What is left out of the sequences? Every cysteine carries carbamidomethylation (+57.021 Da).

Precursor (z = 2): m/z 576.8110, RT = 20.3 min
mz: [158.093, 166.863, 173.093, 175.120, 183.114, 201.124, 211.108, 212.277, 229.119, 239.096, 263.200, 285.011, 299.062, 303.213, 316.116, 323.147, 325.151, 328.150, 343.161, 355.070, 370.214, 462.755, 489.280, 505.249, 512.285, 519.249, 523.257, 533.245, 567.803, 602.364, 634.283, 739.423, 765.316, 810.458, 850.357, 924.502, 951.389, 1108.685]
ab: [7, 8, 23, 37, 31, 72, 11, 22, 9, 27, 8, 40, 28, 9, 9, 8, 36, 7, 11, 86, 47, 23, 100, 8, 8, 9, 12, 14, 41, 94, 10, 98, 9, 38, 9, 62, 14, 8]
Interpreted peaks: 158.093 = y1-NH3+, 175.120 = y1+, 201.124 = a2+, 211.108 = b2-H2O+, 229.119 = b2+, 323.147 = internal NAH, 325.151 = b3-H2O+, 343.161 = b3+, 370.214 = y6++, 462.755 = y8++, 489.280 = y4+, 512.285 = y9++, 533.245 = b5-H2O+, 567.803 = precursor-H2O++, 602.364 = y5+, 739.423 = y6+, 810.458 = y7+, 924.502 = y8+
Ranking:
1) EVNAHLSQVR (confidence 99%)
Elemental formula: C48H81N17O16; Calculated mass: 1151.6047 Da; Mass error: +2.4 ppm; Cleavages seen: 7 of 9; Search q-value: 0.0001; Source protein: Glutamate--cysteine ligase (BruAb2_0469, Q578P3); Species: Brucella abortus; Precursor neutral mass: 1151.607 Da; Order not fixed by the main ion series: S7-V9

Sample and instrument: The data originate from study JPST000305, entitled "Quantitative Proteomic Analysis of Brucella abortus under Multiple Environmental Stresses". The sample analysed here came from Brucella abortus. Sample details: strain: 104-M; material: cells. Proteolysis was carried out with trypsin. Mass spectrometer used: Q Exactive.